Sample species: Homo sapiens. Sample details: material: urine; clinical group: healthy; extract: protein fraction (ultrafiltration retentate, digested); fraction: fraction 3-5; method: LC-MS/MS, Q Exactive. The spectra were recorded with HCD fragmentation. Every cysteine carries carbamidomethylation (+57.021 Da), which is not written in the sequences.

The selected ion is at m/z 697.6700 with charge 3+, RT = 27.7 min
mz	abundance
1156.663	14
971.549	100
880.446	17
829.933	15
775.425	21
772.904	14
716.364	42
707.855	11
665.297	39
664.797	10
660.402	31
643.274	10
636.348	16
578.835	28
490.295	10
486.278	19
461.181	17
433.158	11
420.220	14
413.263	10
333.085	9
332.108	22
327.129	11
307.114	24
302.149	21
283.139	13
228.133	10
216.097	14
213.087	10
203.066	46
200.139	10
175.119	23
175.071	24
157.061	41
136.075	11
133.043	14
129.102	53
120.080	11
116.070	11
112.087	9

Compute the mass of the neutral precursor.
Using (m/z − 1.00728) × 3, the mass is 2089.988 Da.

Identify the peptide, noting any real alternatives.
SDETNICN[+0.9840]GKPVDGLTTLR - 99%

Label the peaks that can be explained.
- y9, 971.55
- b2, 203.07
- y13(2+), 716.36
- y6, 660.40
- y11(2+), 578.84
- a2, 175.07
- y1, 175.12
- b3, 332.11
- y7, 775.43
- y9(2+), 486.28
- y16(2+), 880.45
- int CN[+0.9840]GK, 461.18
- y12(2+), 636.35
- y15(2+), 829.93
- y14(2+), 772.90
- int TN, 216.10
- y11, 1156.66
- immonium C(cam), 133.04
- y13-NH3(2+), 707.86
- b4, 433.16
- int NI-CO, 200.14
- y4, 490.30
- int NI, 228.13
- int CN[+0.9840]G, 333.09
- immonium R-NH3, 112.09